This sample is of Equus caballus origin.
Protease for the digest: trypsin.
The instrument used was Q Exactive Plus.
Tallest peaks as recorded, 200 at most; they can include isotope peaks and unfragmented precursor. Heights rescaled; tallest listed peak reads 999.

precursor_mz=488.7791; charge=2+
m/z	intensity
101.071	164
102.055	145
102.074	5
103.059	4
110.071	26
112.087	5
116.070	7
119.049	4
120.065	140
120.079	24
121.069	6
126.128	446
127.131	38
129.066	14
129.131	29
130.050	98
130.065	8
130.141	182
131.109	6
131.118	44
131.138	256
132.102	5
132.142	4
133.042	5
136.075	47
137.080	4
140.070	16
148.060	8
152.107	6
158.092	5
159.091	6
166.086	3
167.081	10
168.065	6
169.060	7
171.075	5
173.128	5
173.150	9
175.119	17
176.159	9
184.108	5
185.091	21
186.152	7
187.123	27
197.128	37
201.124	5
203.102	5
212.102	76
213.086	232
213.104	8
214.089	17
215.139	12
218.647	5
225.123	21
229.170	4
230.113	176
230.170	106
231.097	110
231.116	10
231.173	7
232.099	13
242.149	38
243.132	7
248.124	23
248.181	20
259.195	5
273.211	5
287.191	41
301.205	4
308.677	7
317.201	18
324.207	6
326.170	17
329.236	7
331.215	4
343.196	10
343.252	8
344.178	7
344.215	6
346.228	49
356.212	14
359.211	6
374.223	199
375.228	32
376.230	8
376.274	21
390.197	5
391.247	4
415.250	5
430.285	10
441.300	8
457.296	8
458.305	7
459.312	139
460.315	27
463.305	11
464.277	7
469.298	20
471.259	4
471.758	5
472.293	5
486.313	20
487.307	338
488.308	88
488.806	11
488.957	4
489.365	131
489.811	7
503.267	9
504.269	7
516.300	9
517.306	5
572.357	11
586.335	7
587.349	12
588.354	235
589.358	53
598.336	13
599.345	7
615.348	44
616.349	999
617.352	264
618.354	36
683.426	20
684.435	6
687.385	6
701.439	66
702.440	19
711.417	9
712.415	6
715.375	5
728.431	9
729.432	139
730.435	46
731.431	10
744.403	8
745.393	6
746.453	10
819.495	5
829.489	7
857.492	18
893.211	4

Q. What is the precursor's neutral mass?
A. The expression (m/z − 1.00728) × 2 evaluates to 975.544 Da.

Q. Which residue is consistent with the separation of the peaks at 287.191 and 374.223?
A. Taking the difference yields 87.032, in agreement with serine (S), residue mass 87.032.

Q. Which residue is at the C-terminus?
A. Threonine (T)

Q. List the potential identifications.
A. (+229.16)-GSLELQT
Confidence: 0.98

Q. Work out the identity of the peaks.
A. y1 at 120.065; y2 at 248.124; b1 at 287.191; b2 at 374.223; b4 at 616.349; b5 at 729.432; b6 at 857.492; y1-H2O at 102.055; y2-H2O at 230.113; y2-NH3 at 231.097; y3-H2O at 343.196; y3-NH3 at 344.178; b2-H2O at 356.212; b3-H2O at 469.298; b4-H2O at 598.336; b5-H2O at 711.417; a1 at 259.195; a2 at 346.228; a3 at 459.312; a4 at 588.354; a5 at 701.439; int(SL-CO) at 173.128; int(SL) at 201.124; int(LE-CO) at 215.139; int(LE-H2O) at 225.123; int(LQ) at 242.149; int(LE) at 243.132; imm. Q at 101.071; cleaved tag at 230.170; reporter ion at 126.128; reporter ion at 127.131; reporter ion at 129.131; reporter ion at 130.141; reporter ion at 131.138; imm. Q iso1 at 102.074; y1-H2O iso1 at 103.059; y1 iso1 at 121.069; reporter ion iso1 at 132.142; y2-H2O iso1 at 231.116; cleaved tag iso1 at 231.173; y2-NH3 iso1 at 232.099; b2 iso1 at 375.228; b2 iso2 at 376.230; a3 iso1 at 460.315; a4 iso1 at 589.358; b4-H2O iso1 at 599.345; b4 iso1 at 617.352; b4 iso2 at 618.354; a5 iso1 at 702.440; b5-H2O iso1 at 712.415; b5 iso1 at 730.435

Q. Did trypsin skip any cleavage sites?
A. Missed sites: 0.

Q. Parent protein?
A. BPI fold containing family A member 2 (BPIFA2, F7DU87), residues 148 to 154; the same sequence is also encoded elsewhere (other genes: 1).

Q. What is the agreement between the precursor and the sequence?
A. A theoretical m/z of 488.7793 puts the error at -0.3 ppm.